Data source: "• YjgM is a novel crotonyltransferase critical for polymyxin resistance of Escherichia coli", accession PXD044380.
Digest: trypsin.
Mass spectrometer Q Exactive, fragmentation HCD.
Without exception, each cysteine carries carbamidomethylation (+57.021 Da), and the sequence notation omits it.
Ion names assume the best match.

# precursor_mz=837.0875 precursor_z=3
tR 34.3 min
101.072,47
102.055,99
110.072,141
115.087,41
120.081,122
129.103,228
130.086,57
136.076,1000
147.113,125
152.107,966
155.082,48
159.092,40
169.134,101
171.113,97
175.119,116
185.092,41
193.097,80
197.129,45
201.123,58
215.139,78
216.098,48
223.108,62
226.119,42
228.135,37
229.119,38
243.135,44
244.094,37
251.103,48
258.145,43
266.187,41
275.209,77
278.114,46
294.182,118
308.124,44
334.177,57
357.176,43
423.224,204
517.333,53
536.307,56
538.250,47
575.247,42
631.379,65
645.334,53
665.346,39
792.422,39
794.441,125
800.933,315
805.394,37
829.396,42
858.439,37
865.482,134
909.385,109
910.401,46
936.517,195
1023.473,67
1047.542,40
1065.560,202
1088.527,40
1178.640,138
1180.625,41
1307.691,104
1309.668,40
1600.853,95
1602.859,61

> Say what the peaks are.
147.113 y1, 275.209 y2, 517.333 y4, 631.379 y5, 794.441 y6, 865.482 y7, 936.517 y8, 1065.560 y9, 1178.640 y10, 1307.691 y11, 1600.853 y13, 800.933 y13²⁺, 858.439 y14²⁺, 171.113 b2, 334.177 b3, 909.385 b9, 129.103 y1-H2O, 130.086 y1-NH3, 1047.542 y9-H2O, 645.334 y11-H2O²⁺, 792.422 y13-NH3²⁺, 575.247 b6-NH3, 215.139 internal EI-CO, 216.098 internal NT, 223.108 internal YS-CO, 243.135 internal EI, 244.094 internal NE, 251.103 internal YS, 266.187 internal PK(cr)-CO, 278.114 internal YN, 294.182 internal PK(cr), 308.124 internal GYS, 357.176 internal NEL, 423.224 internal PK(cr)E, 536.307 internal PK(cr)EI, 538.250 internal DPK(cr)E, 102.055 E immonium, 136.076 Y immonium

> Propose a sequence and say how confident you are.
LGYSGNTTDPK(cr)EIEAAYNELKK
Probability correct: 99%

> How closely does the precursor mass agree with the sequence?
Calculation gives m/z 837.0867, hence an error of +0.9 ppm.

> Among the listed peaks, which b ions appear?
b2, b3 and b9.